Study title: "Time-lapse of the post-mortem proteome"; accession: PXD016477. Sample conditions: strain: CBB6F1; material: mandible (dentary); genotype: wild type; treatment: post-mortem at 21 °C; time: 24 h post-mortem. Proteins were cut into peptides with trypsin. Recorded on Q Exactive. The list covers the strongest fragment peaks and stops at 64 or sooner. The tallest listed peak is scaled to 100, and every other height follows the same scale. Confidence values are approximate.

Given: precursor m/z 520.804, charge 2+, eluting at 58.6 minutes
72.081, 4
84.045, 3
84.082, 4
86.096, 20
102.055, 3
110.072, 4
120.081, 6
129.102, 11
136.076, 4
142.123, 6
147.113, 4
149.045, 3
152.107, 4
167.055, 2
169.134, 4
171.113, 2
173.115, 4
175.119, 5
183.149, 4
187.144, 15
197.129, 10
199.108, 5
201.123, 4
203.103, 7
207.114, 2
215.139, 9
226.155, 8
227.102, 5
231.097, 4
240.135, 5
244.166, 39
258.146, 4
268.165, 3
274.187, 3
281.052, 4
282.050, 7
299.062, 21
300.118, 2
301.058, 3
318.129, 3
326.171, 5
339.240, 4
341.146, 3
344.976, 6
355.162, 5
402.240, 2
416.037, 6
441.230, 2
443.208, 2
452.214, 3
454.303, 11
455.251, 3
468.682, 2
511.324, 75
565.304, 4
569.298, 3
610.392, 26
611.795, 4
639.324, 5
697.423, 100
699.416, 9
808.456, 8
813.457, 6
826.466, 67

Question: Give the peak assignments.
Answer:
- 147.113: y_1
- 244.166: y_2
- 454.303: y_4
- 511.324: y_5
- 610.392: y_6
- 697.423: y_7
- 826.466: y_8
- 215.139: b_2
- 129.102: y_1-H2O
- 226.155: y_2-H2O
- 339.240: y_3-H2O
- 808.456: y_8-H2O
- 455.251: y_9-H2O++
- 197.129: b_2-H2O
- 326.171: b_3-H2O
- 569.298: b_6-H2O
- 187.144: a_2
- 203.103: internal-TE-CO
- 231.097: internal-TE
- 268.165: internal-GPL
- 300.118: internal-TES-H2O
- 318.129: internal-TES
- 72.081: immonium V
- 84.045: immonium E-H2O
- 84.082: immonium K-NH3
- 86.096: immonium L/I
- 102.055: immonium E

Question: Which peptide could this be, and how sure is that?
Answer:
  LTESVGPLPK | 99%

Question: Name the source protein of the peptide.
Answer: Lumican (Lum, P51885), residues 128 to 137.

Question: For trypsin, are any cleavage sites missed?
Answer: No missed sites.

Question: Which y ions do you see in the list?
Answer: y1, y2, y4, y5, y6, y7 and y8.

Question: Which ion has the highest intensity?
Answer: The signal at m/z 697.423 corresponds to y_7, namely the last 7 residues (SVGPLPK), charge 1+.